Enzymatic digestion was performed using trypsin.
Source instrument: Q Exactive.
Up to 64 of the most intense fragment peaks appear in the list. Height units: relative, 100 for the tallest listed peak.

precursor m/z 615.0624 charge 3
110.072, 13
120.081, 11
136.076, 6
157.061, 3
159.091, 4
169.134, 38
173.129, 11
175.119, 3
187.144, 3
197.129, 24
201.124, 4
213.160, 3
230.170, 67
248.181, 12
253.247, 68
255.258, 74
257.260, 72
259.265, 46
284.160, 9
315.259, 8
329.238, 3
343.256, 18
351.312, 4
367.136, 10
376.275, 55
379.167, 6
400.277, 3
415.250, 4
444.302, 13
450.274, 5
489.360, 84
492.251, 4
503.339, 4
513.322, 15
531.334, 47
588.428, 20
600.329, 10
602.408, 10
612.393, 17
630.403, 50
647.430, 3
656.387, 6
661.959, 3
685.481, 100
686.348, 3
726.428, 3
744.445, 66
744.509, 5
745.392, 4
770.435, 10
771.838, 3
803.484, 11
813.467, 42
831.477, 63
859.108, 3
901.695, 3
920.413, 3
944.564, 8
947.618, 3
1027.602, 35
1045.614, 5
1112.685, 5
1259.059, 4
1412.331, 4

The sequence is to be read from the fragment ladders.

The precursor ion at m/z 615.0624 carries charge 3+, so its neutral mass is 1842.165 Da.

Start at 19.018 (water plus a proton) and follow the y series from the C-terminus:
y1 376.275: +357.257 = K(+229.16)
y2 489.360: +113.085 = L/I
y3 588.428: +99.068 = V
y4 685.481: +97.053 = P
MH+ - last y ion: 1157.69 = a gap, left open

b-ion series, N-terminus onward, starting at 1.007 (a proton):
b1 343.256: +342.249 = L/I with the terminal +229.16
b2 444.302: +101.046 = T
b3 531.334: +87.032 = S
b4 630.403: +99.069 = V
b5 744.445: +114.042 = N
b6 831.477: +87.032 = S
b7 944.564: +113.087 = L/I
b8 1045.614: +101.050 = T

The complement of y 685.481 lies 113.08 from b 1045.614: L/I

Peptide match (+229.16)-ITSVNSLTLPVLK(+229.16); calc. mass 1842.160 Da. The ladders do not distinguish L from I.

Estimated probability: 99%
Peak annotations:
ion	m/z
y1	376.275
y2	489.360
y3	588.428
y4	685.481
b1	343.256
b2	444.302
b3	531.334
b4	630.403
b5	744.445
b6	831.477
b7	944.564
b8	1045.614
b3-H2O	513.322
b4-H2O	612.393
b5-H2O	726.428
b6-H2O	813.467
b8-H2O	1027.602
a1	315.259
a3	503.339
a4	602.408
a6	803.484
internal PV-CO	169.134
internal SL-CO	173.129
internal PV	197.129
internal SL	201.124
internal VL	213.160
whole tag	230.170